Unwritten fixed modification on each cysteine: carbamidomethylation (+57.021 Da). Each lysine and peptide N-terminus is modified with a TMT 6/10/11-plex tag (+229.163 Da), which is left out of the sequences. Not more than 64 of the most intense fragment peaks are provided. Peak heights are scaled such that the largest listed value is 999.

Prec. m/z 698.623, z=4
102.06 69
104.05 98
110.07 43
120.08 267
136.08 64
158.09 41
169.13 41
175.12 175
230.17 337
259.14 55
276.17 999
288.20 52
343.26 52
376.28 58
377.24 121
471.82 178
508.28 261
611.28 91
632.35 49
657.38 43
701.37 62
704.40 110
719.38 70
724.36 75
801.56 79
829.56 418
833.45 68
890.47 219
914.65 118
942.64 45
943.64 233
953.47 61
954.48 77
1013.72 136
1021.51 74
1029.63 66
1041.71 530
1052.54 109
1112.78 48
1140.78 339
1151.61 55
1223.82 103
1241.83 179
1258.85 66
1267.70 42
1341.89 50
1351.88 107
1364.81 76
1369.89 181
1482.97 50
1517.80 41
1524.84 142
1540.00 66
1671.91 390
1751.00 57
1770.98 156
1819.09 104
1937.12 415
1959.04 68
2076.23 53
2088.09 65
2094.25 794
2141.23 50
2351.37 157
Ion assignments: 175.12 y1, 1364.81 y7, 1524.84 y8, 1671.91 y9, 1770.98 y10, 1959.04 y12, 2088.09 y13, 377.24 b1, 508.28 b2, 704.40 b4, 833.45 b5, 890.47 b6, 1021.51 b7, 158.09 y1-17, 102.06 imm E, 104.05 imm M, 120.08 imm F, 230.17 intact tag
ID: FMPVEGMVFCSVECKKR (almost certain, 99%)
Mods: only the fixed ones
Elemental formula: C115[13C]12H206N27[15N]3O31S4
Backbone bonds with an ion: 10 of 16
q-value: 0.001
Species: Homo sapiens

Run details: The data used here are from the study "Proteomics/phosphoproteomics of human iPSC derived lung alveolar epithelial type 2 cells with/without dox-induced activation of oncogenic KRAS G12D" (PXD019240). The sample is from Homo sapiens. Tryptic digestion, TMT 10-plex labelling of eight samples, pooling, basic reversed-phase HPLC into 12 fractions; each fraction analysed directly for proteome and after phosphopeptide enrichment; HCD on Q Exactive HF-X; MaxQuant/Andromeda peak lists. Conditions of this sample: strain: iPSC line with NKX2-1 GFP and SFTPC tdTomato reporters; material: iPSC-derived alveolar epithelial type 2 cells; genotype: doxycycline-inducible KRAS G12D in AAVS1; extract: whole proteome; tmt mix: doxycycline vs vehicle. Digested with trypsin. The data come from Q Exactive HF-X. Multiply charged fragments may be listed at their singly charged m/z, since the data were charge-deconvoluted.